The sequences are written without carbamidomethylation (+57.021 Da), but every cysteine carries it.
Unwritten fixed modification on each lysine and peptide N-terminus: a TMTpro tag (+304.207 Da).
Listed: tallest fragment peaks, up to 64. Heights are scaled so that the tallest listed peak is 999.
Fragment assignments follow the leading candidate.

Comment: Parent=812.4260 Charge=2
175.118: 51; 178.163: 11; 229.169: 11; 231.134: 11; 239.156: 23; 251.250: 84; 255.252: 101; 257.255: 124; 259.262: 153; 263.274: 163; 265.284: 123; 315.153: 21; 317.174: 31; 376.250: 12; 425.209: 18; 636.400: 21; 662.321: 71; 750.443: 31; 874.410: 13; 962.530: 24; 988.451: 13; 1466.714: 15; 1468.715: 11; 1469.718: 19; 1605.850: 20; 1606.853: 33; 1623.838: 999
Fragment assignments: y(1) 175.118 | b(1) 376.250 | b(3) 636.400 | y(5) 662.321 | b(4) 750.443 | y(7) 874.410 | b(6) 962.530 | y(8) 988.451 | p 1623.838
Interpretation: ALFNPDVSWDR [0.90]
Chemical formula: C68[13C]7H111N17[15N]2O21; Theoretical neutral mass: 1622.8377 Da; Error: -0.2 ppm; Bonds covered: 5 of 10; Order not fixed by the main ion series: L2-F3, P5-D6, V7-D10

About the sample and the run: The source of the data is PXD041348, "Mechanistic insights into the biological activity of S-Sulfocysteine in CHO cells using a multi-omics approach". Sample: Cricetulus griseus. Sample conditions: run type: fraction series; strain: CHO-K1 GS; material: cells; extract: tryptic peptides, high pH reversed-phase fraction; fraction: fraction 3. Digestion: trypsin. Instrument of acquisition: timsTOF Pro.